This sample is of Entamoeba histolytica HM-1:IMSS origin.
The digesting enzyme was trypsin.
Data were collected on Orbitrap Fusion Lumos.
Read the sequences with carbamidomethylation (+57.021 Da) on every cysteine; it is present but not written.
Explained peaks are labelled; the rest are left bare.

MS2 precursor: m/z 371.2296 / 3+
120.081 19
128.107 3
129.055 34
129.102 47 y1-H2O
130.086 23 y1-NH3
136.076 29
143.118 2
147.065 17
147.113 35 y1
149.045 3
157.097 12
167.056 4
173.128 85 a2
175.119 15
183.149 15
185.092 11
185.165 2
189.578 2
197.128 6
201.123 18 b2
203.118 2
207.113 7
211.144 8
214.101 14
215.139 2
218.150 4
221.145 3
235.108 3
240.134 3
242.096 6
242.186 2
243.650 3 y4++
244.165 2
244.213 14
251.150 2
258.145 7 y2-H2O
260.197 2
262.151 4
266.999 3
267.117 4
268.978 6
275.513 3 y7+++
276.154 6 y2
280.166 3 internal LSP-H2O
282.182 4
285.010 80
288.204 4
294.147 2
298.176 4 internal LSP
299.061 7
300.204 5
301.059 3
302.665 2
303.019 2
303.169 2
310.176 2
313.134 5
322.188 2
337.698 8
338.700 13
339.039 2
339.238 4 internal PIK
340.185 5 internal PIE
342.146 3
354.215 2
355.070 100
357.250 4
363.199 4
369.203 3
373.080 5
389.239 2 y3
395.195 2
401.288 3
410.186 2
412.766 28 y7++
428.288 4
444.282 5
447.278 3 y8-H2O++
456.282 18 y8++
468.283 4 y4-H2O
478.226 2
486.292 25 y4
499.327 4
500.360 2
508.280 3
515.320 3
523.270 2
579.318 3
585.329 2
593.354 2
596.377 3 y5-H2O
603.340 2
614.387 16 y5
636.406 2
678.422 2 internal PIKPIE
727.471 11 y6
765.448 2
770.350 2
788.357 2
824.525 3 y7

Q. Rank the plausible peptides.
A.
  SLSPIKPIEK, probability 99%